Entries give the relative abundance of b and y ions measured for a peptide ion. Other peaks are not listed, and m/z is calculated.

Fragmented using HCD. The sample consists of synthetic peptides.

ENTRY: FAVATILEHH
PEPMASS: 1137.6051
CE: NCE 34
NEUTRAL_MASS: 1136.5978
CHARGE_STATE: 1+
#1 156.08	999 <y1>
#2 219.11	281 <b2>
#3 293.14	622 <y2>
#4 318.18	266 <b3>
#5 389.22	172 <b4>
#6 422.18	277 <y3>
#7 490.27	275 <b5>
#8 535.26	340 <y4>
#9 603.35	171 <b6>
#10 648.35	98 <y5>
#11 716.43	116 <b7>
#12 749.39	110 <y6>
#13 820.43	61 <y7>
#14 982.54	167 <b9>

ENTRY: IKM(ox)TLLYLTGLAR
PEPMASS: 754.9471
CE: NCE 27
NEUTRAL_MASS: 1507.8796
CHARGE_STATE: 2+
#1 175.12	361 <y1>
#2 242.19	569 <b2>
#3 389.22	379 <b3>
#4 416.26	430 <y4>
#5 517.31	337 <y5>
#6 603.35	291 <b5>
#7 630.39	325 <y6>
#8 698.41	911 <y12(2+)>
#9 716.44	374 <b6>
#10 793.46	891 <y7>
#11 906.54	999 <y8>
#12 1019.62	303 <y9>
#13 1120.67	476 <y10>
#14 1267.71	739 <y11>

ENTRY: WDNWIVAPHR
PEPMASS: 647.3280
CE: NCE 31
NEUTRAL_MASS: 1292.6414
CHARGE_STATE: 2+
#1 175.12	228 <y1>
#2 302.11	180 <b2>
#3 312.18	30 <y2>
#4 409.23	420 <y3>
#5 416.16	305 <b3>
#6 480.27	528 <y4>
#7 579.34	999 <y5>
#8 602.24	98 <b4>
#9 692.42	663 <y6>
#10 715.32	43 <b5>
#11 878.50	218 <y7>
#12 992.54	167 <y8>
#13 1107.57	142 <y9>
#14 1119.54	32 <b9>

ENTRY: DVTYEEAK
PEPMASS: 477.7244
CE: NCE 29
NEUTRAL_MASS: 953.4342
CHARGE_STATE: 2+
#1 147.11	35 <y1>
#2 215.10	258 <b2>
#3 218.15	110 <y2>
#4 316.15	41 <b3>
#5 320.15	5 <y5(2+)>
#6 347.19	68 <y3>
#7 370.68	44 <y6(2+)>
#8 476.24	144 <y4>
#9 639.30	248 <y5>
#10 740.35	999 <y6>
#11 839.41	3 <y7>

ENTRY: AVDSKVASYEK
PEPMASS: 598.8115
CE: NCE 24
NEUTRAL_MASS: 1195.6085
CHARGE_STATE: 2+
#1 147.11	264 <y1>
#2 171.11	306 <b2>
#3 276.16	65 <y2>
#4 286.14	180 <b3>
#5 373.17	129 <b4>
#6 412.73	24 <y7(2+)>
#7 439.22	61 <y3>
#8 456.25	360 <y8(2+)>
#9 501.27	105 <b5>
#10 513.76	999 <y9(2+)>
#11 525.76	27 <b10(2+)>
#12 526.25	174 <y4>
#13 563.29	236 <y10(2+)>
#14 597.29	319 <y5>
#15 600.34	182 <b6>
#16 671.37	113 <b7>
#17 696.36	501 <y6>
#18 758.40	64 <b8>
#19 824.45	157 <y7>
#20 911.48	299 <y8>
#21 921.47	75 <b9>
#22 1026.51	721 <y9>
#23 1050.51	201 <b10>

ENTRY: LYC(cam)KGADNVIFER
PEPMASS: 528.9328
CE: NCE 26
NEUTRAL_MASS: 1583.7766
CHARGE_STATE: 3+
#1 175.12	54 <y1>
#2 226.12	15 <y3(2+)>
#3 277.15	121 <b2>
#4 282.66	110 <y4(2+)>
#5 304.16	63 <y2>
#6 332.19	4 <y5(2+)>
#7 404.69	25 <b7(2+)>
#8 437.19	22 <b3>
#9 451.23	737 <y3>
#10 461.71	149 <b8(2+)>
#11 511.24	108 <b9(2+)>
#12 564.31	999 <y4>
#13 567.78	6 <b10(2+)>
#14 574.81	84 <y10(2+)>
#15 654.82	777 <y11(2+)>
#16 663.38	94 <y5>
#17 693.34	29 <b6>
#18 736.35	398 <y12(2+)>
#19 777.43	51 <y6>
#20 808.37	48 <b7>
#21 892.45	24 <y7>
#22 922.41	270 <b8>
#23 963.49	15 <y8>
#24 1020.51	91 <y9>
#25 1021.48	183 <b9>
#26 1148.61	15 <y10>

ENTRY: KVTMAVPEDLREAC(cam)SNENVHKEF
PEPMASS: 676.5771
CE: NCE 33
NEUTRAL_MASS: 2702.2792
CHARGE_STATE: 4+
#1 166.09	340 <y1>
#2 228.17	363 <b2>
#3 280.64	123 <y4(2+)>
#4 295.13	41 <y2>
#5 315.69	9 <b6(2+)>
#6 329.22	119 <b3>
#7 330.18	71 <y5(2+)>
#8 387.20	100 <y6(2+)>
#9 423.22	537 <y3>
#10 451.72	49 <y7(2+)>
#11 460.26	132 <b4>
#12 508.74	28 <y8(2+)>
#13 531.30	593 <b5>
#14 540.58	12 <y13(3+)>
#15 552.26	32 <y9(2+)>
#16 560.28	655 <y4>
#17 563.28	15 <b15(3+)>
#18 578.27	304 <y14(3+)>
#19 616.62	24 <y15(3+)>
#20 630.36	584 <b6>
#21 644.30	36 <b17(3+)>
#22 659.35	134 <y5>
#23 685.36	23 <b12(2+)>
#24 691.98	476 <y17(3+)>
#25 720.88	106 <b13(2+)>
#26 725.00	62 <y18(3+)>
#27 773.39	145 <y6>
#28 792.36	29 <y20(3+)>
#29 800.89	70 <b14(2+)>
#30 810.37	23 <y13(2+)>
#31 844.41	68 <b15(2+)>
#32 846.74	22 <b22(3+)>
#33 856.46	19 <b8>
#34 866.91	152 <y14(2+)>
#35 901.43	77 <b16(2+)>
#36 902.44	120 <y7>
#37 924.42	68 <y15(2+)>
#38 965.95	45 <b17(2+)>
#39 971.49	104 <b9>
#40 988.94	66 <y16(2+)>
#41 1016.48	23 <y8>
#42 1022.97	44 <b18(2+)>
#43 1037.47	999 <y17(2+)>
#44 1087.00	105 <y18(2+)>
#45 1103.51	23 <y9>
#46 1122.52	163 <y19(2+)>

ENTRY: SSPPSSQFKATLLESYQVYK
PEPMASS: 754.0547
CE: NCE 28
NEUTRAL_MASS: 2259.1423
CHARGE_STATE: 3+
#1 147.11	192 <y1>
#2 175.07	199 <b2>
#3 272.12	23 <b3>
#4 310.18	262 <y2>
#5 369.18	35 <b4>
#6 409.24	103 <y3>
#7 537.30	82 <y4>
#8 616.32	30 <b12(2+)>
#9 700.37	170 <y5>
#10 787.40	435 <y6>
#11 795.43	29 <y13(2+)>
#12 902.98	102 <y15(2+)>
#13 916.44	730 <y7>
#14 926.46	33 <b17(2+)>
#15 946.49	173 <y16(2+)>
#16 995.02	999 <y17(2+)>
#17 1017.50	77 <b10>
#18 1029.53	530 <y8>
#19 1043.55	677 <y18(2+)>
#20 1142.61	167 <y9>
#21 1243.66	155 <y10>
#22 1314.69	89 <y11>

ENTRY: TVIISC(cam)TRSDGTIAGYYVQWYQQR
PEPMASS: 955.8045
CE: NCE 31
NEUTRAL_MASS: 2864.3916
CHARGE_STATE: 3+
#1 175.12	549 <y1>
#2 201.12	989 <b2>
#3 303.18	290 <y2>
#4 314.21	690 <b3>
#5 431.24	189 <y3>
#6 594.30	581 <y4>
#7 646.32	221 <b12(2+)>
#8 766.89	318 <b15(2+)>
#9 780.38	911 <y5>
#10 848.42	202 <b16(2+)>
#11 908.44	999 <y6>
#12 924.44	374 <y15(2+)>
#13 1007.51	868 <y7>
#14 1170.57	552 <y8>
#15 1220.06	305 <y20(2+)>
#16 1276.60	257 <y21(2+)>
#17 1333.15	455 <y22(2+)>
#18 1333.63	791 <y9>
#19 1390.65	504 <y10>
#20 1461.69	240 <y11>
#21 1475.75	273 <b14>
#22 1532.77	228 <b15>

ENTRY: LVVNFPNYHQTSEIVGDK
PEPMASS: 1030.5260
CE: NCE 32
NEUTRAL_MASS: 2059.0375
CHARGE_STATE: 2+
#1 147.11	213 <y1>
#2 213.16	999 <b2>
#3 262.14	155 <y2>
#4 312.23	234 <b3>
#5 319.16	730 <y3>
#6 418.23	490 <y4>
#7 426.27	276 <b4>
#8 531.31	158 <y5>
#9 557.28	39 <y10(2+)>
#10 573.34	202 <b5>
#11 638.81	34 <y11(2+)>
#12 660.36	50 <y6>
#13 670.39	5 <b6>
#14 695.83	38 <y12(2+)>
#15 744.36	559 <y13(2+)>
#16 747.39	107 <y7>
#17 765.37	19 <b13(2+)>
#18 817.89	233 <y14(2+)>
#19 848.44	201 <y8>
#20 874.92	104 <y15(2+)>
#21 924.45	148 <y16(2+)>
#22 947.50	21 <b8>
#23 973.98	20 <y17(2+)>
#24 976.49	176 <y9>
#25 1084.56	43 <b9>
#26 1113.55	240 <y10>
#27 1212.62	36 <b10>
#28 1276.62	93 <y11>
#29 1313.66	17 <b11>
#30 1390.66	68 <y12>
#31 1400.70	14 <b12>
#32 1487.71	583 <y13>
#33 1529.74	64 <b13>
#34 1634.78	68 <y14>
#35 1642.82	36 <b14>
#36 1741.89	28 <b15>
#37 1748.82	48 <y15>
#38 1847.89	18 <y16>

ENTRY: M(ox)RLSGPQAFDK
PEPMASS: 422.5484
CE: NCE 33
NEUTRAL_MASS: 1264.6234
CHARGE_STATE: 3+
#1 147.11	323 <y1>
#2 262.14	321 <y2>
#3 281.14	21 <b5(2+)>
#4 304.14	71 <b2>
#5 329.67	37 <b6(2+)>
#6 353.18	159 <y6(2+)>
#7 393.70	12 <b7(2+)>
#8 409.21	227 <y3>
#9 417.23	48 <b3>
#10 480.25	384 <y4>
#11 504.26	112 <b4>
#12 561.28	999 <b5>
#13 608.30	113 <y5>
#14 705.36	38 <y6>
#15 786.39	17 <b7>

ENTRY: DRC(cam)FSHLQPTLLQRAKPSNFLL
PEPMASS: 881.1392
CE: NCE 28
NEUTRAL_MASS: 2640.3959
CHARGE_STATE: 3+
#1 132.10	14 <y1>
#2 245.19	49 <y2>
#3 272.14	19 <b2>
#4 402.17	324 <b6(2+)>
#5 458.71	276 <b7(2+)>
#6 522.74	999 <b8(2+)>
#7 571.26	23 <b9(2+)>
#8 621.79	80 <b10(2+)>
#9 666.27	45 <b5>
#10 678.33	81 <b11(2+)>
#11 690.38	203 <y6>
#12 734.87	63 <b12(2+)>
#13 798.90	20 <b13(2+)>
#14 799.47	140 <y14(2+)>
#15 803.33	165 <b6>
#16 818.48	26 <y7>
#17 876.95	58 <b14(2+)>
#18 912.47	88 <b15(2+)>
#19 916.41	172 <b7>
#20 920.05	33 <y16(2+)>
#21 976.52	588 <b16(2+)>
#22 1044.47	210 <b8>
#23 1125.58	52 <b19(2+)>
#24 1173.67	19 <y10>
#25 1185.64	39 <y20(2+)>
#26 1286.76	18 <y11>

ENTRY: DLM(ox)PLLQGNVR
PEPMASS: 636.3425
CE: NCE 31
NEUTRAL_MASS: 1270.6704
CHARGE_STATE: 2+
#1 175.12	39 <y1>
#2 229.12	144 <b2>
#3 274.19	14 <y2>
#4 343.70	3 <y6(2+)>
#5 376.15	237 <b3>
#6 388.23	7 <y3>
#7 400.24	4 <y7(2+)>
#8 445.25	98 <y4>
#9 448.77	113 <y8(2+)>
#10 473.21	10 <b4>
#11 522.29	99 <y9(2+)>
#12 573.31	139 <y5>
#13 586.29	15 <b5>
#14 686.39	156 <y6>
#15 699.37	12 <b6>
#16 799.48	49 <y7>
#17 827.43	3 <b7>
#18 884.45	2 <b8>
#19 896.53	999 <y8>
#20 1043.57	23 <y9>